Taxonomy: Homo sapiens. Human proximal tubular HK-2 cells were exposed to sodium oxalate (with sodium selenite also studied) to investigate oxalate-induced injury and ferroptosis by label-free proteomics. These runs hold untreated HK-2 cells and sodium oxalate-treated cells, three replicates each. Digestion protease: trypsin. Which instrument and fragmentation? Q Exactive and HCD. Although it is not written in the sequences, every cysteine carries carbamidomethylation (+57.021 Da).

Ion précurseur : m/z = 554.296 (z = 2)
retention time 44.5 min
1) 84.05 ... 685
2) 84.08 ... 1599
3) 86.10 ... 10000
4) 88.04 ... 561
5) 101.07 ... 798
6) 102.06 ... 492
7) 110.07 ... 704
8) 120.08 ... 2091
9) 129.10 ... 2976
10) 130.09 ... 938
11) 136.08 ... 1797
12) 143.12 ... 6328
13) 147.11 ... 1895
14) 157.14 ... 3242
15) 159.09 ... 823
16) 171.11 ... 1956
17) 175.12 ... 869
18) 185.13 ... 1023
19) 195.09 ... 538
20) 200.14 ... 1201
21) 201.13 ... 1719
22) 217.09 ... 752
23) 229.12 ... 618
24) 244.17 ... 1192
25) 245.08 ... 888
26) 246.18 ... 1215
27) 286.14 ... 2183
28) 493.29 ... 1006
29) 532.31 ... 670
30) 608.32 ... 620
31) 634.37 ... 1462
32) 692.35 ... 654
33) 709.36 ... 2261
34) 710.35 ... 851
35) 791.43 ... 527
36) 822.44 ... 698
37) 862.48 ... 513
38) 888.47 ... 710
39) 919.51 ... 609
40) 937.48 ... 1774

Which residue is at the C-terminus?
Residue: lysine (K).

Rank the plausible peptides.
GIDITDFQAK
Probability correct: 0.99
Other contenders: none

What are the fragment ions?
m/z 147.11: y1
m/z 493.29: y4
m/z 608.32: y5
m/z 709.36: y6
m/z 822.44: y7
m/z 937.48: y8
m/z 171.11: b2
m/z 286.14: b3
m/z 129.10: y1-H2O
m/z 130.09: y1-NH3
m/z 200.14: y2-H2O
m/z 201.13: y2-NH3
m/z 692.35: y6-NH3
m/z 143.12: a2
m/z 217.09: int TD
m/z 84.05: imm Q-NH3
m/z 84.08: imm K-NH3
m/z 86.10: imm L/I
m/z 88.04: imm D
m/z 101.07: imm Q
m/z 120.08: imm F

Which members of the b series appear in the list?
b2 and b3.

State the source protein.
Nuclear pore complex protein Nup153 (NUP153, P49790), residues 344 to 353.

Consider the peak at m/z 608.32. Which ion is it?
The signal at m/z 608.32 is annotated y5: the last 5 residues (DFQAK), charge 1+.

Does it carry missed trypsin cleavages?
No missed cleavages.